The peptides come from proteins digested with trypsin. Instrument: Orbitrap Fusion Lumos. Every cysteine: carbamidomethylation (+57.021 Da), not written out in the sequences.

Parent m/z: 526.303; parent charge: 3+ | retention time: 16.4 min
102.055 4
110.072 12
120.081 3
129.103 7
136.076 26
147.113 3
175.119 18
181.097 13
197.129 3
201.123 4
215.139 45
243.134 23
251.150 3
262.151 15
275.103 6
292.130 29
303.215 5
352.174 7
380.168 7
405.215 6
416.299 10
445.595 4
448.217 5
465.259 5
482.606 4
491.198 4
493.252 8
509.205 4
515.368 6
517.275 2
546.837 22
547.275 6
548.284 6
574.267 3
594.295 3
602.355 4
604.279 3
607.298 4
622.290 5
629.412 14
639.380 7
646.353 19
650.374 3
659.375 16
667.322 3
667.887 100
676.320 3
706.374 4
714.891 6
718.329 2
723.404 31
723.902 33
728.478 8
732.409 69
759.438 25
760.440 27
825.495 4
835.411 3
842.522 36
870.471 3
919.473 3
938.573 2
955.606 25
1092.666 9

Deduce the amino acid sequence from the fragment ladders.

The precursor m/z of 526.303 at charge 3+ translates to a neutral mass of 1575.887 Da.

y ions read from the C-terminal end; the starting point is water plus a proton (19.018):
y1 175.119: +156.101 = R
y2 303.215: +128.096 = K
y3 416.299: +113.084 = L/I
y4 515.368: +99.069 = V
y5 629.412: +114.044 = N
y6 728.478: +99.066 = V
y7 842.522: +114.044 = N
y8 955.606: +113.084 = L/I
y9 1092.666: +137.060 = H
Interval from the last y ion to the full peptide (MH+): 484.23 = an unassigned stretch

From the N-terminus, the b series, with one proton (1.007) as its origin:
b2 243.134: +242.127 = a mass that would fit E + L/I, or K + N
b 622.290: +379.156 = an unassigned stretch

Joining the ladders at b 243.134 and y 1092.666: 242.10 = a mass that would fit N + Q

These singly charged ions give only part of the sequence: <gap 242.127><gap 242.10>HLNVNVLKR. Leu and Ile weigh the same, so both are written L.

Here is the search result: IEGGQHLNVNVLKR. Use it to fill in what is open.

IE accounts for the 242.127 gap (calc. 242.127).
GGQ accounts for the 242.10 gap (calc. 242.102).
The peptide's calculated mass is 1575.885 Da.

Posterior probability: 99%
Annotated peaks: y1 (175.119), y2 (303.215), y3 (416.299), y4 (515.368), y5 (629.412), y6 (728.478), y7 (842.522), y8 (955.606), y9 (1092.666), y9(2+) (546.837), y11(2+) (639.380), y12(2+) (667.887), y12(3+) (445.595), y13(2+) (732.409), b2 (243.134), b6 (622.290), y7-17 (825.495), y8-17 (938.573), y10-17(2+) (602.355), y12-17(2+) (659.375), y13-18(2+) (723.404), y13-17(2+) (723.902), b6-18 (604.279), a2 (215.139), int(HL) (251.150), int(GGQH) (380.168), int(QHLN) (493.252), imm(E) (102.055), imm(H) (110.072)